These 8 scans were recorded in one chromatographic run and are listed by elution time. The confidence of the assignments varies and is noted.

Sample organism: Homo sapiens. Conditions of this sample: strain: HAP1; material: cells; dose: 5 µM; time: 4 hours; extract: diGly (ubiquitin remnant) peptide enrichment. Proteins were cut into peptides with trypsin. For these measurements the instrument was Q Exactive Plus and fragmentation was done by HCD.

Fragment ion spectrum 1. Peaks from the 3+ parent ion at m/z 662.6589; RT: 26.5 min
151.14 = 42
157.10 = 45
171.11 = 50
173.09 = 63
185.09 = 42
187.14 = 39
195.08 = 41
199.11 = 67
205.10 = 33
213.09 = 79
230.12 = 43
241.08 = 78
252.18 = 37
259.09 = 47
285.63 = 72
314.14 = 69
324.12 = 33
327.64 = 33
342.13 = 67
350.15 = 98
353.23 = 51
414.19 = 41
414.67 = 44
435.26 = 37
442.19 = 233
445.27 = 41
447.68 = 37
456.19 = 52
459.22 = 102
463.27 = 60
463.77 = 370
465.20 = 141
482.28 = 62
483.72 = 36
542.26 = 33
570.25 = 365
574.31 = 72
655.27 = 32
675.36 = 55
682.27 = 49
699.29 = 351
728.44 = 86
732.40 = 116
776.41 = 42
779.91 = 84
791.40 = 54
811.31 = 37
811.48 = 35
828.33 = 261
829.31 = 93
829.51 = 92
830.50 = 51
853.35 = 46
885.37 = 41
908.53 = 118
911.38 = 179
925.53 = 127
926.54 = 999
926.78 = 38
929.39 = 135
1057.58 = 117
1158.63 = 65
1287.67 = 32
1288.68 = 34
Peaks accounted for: none made
Call: unidentified
Precursor neutral mass: 1984.955 Da

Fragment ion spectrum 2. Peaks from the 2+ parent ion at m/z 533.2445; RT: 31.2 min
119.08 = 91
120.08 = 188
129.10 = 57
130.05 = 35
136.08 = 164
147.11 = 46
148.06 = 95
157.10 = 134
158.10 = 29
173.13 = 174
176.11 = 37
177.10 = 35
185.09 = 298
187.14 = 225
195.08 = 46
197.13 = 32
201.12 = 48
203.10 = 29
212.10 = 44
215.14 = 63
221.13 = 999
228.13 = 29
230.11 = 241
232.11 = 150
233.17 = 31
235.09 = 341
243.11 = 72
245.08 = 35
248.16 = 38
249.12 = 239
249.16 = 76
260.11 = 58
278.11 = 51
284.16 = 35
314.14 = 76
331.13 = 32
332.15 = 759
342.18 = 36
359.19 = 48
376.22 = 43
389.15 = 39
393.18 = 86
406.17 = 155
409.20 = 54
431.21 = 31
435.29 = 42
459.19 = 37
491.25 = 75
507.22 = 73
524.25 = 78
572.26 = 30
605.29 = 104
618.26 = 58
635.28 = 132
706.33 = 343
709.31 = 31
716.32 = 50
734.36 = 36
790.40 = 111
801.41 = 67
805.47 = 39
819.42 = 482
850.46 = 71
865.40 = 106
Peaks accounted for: y1 +K at 147.11, y2 +T at 248.16, y4 +EN at 491.25, y5 +N at 605.29, b3 +ETT at 332.15, y1-H2O at 129.10, y6-H2O at 716.32, b3-H2O at 314.14, a2 at 203.10
Call: ETTENENTK (prob. 0.60)
Precursor neutral mass: 1064.474 Da

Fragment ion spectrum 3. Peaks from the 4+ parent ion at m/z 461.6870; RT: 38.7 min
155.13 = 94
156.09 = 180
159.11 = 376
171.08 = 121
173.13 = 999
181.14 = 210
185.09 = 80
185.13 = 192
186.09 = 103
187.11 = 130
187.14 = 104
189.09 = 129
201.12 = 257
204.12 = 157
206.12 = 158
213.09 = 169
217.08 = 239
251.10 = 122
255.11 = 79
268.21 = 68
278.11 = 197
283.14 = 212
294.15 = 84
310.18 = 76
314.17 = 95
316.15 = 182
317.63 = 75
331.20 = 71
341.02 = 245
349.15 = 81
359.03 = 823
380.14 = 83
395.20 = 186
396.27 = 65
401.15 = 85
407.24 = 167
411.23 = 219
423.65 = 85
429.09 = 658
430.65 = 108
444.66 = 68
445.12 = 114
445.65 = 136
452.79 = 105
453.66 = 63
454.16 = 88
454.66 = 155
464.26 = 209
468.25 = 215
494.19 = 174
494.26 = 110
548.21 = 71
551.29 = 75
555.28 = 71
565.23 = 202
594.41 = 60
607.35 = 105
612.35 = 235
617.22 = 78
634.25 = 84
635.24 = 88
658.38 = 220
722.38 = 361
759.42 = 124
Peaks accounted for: none made
Call: no confident match
Precursor neutral mass: 1842.719 Da

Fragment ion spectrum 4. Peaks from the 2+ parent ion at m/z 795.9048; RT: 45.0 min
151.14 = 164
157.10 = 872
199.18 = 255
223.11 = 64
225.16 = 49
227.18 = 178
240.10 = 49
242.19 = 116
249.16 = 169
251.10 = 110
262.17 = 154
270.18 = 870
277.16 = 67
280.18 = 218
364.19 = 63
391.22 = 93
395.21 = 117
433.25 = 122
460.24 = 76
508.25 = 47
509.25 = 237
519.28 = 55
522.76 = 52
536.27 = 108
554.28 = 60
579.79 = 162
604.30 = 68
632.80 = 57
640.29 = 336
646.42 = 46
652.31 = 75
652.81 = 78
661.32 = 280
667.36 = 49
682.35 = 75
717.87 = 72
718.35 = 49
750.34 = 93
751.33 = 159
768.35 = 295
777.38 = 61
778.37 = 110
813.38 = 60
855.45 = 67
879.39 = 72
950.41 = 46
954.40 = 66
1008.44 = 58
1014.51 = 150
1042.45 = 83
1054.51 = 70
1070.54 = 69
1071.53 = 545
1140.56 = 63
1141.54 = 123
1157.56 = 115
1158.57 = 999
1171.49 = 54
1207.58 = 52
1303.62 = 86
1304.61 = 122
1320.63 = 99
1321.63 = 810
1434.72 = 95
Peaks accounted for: none made
Call: no reliable match
Precursor neutral mass: 1589.795 Da

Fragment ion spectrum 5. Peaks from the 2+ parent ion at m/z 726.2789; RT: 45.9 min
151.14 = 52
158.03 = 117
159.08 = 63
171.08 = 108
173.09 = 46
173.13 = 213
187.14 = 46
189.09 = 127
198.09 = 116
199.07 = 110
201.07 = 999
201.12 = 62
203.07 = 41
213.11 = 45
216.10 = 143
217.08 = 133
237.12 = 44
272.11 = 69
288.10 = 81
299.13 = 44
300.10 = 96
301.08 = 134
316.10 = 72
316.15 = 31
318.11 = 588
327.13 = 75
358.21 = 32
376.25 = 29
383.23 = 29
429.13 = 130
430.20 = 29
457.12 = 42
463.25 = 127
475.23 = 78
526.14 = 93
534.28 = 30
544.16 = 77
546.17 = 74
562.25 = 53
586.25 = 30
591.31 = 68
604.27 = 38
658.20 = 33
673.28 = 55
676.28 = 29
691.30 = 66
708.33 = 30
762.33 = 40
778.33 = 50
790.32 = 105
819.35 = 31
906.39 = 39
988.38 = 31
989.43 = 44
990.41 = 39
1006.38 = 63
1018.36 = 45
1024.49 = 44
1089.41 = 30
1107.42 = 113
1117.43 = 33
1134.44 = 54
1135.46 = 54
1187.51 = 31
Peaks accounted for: none made
Call: no confident match
Precursor neutral mass: 1450.543 Da

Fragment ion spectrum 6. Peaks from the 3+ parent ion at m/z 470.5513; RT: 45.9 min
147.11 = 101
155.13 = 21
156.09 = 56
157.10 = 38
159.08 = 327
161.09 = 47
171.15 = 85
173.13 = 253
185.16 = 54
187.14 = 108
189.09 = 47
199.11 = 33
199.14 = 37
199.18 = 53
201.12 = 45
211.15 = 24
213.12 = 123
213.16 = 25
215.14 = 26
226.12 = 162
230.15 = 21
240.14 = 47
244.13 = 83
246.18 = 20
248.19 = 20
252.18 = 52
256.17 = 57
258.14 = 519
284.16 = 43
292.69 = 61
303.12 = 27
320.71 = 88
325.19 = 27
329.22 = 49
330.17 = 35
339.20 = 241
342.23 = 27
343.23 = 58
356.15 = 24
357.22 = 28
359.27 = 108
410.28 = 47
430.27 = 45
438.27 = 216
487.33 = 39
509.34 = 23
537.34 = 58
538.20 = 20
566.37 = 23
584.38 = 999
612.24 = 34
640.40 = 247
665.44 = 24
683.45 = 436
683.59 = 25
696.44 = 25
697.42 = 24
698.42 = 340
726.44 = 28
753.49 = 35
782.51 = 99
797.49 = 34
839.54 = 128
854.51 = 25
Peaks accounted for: none made
Call: no confident match
Precursor neutral mass: 1408.632 Da

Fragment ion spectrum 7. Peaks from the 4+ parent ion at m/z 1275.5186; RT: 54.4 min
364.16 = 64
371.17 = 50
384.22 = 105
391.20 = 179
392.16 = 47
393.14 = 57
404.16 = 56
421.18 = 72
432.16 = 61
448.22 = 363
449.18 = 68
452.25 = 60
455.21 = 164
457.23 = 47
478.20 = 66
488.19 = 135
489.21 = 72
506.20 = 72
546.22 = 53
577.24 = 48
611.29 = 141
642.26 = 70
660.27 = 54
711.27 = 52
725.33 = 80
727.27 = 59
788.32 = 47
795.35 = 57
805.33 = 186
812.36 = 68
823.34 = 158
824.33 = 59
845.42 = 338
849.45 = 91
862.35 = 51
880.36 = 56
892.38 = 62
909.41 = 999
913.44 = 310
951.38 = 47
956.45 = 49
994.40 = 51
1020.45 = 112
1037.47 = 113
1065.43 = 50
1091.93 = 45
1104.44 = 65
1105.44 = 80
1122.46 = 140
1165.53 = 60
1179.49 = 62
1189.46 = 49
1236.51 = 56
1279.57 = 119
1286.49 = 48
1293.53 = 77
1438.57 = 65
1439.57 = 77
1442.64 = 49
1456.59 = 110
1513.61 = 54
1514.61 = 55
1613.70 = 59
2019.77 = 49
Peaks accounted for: none made
Call: unknown
Precursor neutral mass: 5098.045 Da

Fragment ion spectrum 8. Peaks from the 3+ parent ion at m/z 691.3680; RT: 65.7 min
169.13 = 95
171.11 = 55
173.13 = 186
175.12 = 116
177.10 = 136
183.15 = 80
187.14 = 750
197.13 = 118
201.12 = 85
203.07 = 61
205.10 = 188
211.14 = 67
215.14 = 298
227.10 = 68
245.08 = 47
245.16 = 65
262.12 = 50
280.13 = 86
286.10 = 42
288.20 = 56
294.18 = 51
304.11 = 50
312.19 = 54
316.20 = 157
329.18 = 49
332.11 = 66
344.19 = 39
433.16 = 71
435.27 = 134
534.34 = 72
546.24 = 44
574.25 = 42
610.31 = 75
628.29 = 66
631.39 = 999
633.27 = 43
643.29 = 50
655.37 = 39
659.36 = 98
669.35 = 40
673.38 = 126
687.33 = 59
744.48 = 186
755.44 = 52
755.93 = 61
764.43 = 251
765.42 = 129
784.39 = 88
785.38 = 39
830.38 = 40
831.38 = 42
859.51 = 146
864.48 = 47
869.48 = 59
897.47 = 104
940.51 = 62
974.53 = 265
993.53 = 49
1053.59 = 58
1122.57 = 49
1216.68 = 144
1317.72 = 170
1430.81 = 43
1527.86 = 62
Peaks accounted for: none made
Call: no reliable match
Precursor neutral mass: 2071.082 Da